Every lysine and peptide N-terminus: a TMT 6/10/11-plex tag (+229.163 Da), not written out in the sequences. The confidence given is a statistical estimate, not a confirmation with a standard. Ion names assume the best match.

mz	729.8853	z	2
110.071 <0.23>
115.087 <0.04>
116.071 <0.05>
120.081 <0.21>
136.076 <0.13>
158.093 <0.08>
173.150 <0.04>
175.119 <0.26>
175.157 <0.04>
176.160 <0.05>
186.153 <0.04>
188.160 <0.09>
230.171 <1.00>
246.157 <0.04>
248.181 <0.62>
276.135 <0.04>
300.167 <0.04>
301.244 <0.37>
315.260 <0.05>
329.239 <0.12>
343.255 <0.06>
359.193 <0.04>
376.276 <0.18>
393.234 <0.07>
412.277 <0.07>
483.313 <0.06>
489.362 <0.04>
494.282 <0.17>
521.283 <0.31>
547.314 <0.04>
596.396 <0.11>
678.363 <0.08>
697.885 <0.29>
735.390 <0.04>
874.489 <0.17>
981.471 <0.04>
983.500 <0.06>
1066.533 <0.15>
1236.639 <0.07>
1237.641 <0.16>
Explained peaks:
175.12  y1 +R
246.16  y2 +A
521.28  y4 +FQ
983.50  y8
329.24  b1 +V
547.31  b3 +M[+15.9949]A
158.09  y1-17
1066.53  y9-64
412.28  b2-64
483.31  b3-64
596.40  b4-64
874.49  b6-64
301.24  a1
697.89  precursor-64^2
120.08  F immonium
136.08  Y immonium
230.17  whole tag
Match: VM[+15.9949]ALYDFQAR
Assignment confidence: 99%
Mods: oxidation on M2
Calculated monoisotopic mass: 1457.7540 Da
Precursor error: +1.4 ppm
Matched intensity: 60%
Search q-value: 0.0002
From protein: Spectrin alpha chain, erythrocytic 1 (SPTA1, P02549)
Residues: 982-991
Protein's organism: Homo sapiens
Precursor neutral mass: 1457.756 Da
Residues whose order the peaks leave open: L4-D6, F7-Q8

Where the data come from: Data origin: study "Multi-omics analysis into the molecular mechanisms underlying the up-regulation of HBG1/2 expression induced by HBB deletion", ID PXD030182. The biological source of the sample is Homo sapiens. The study asks how homozygous knockout of HBB in the human erythroid progenitor cell line HUDEP2 leads to up-regulation of HBG1/2 (fetal globin). Wild-type and HBB-knockout cells (three biological replicates each) were compared by ATAC-seq, RNA-seq, TMT-labelled proteomics and TiO2-enriched phosphoproteomics. Experimental condition: strain: HUDEP2; material: cells; mixed conditions: wild type and HBB knockout. Enzymatic digestion was performed using trypsin. Tandem mass spectra were obtained on LTQ Orbitrap by means of HCD fragmentation.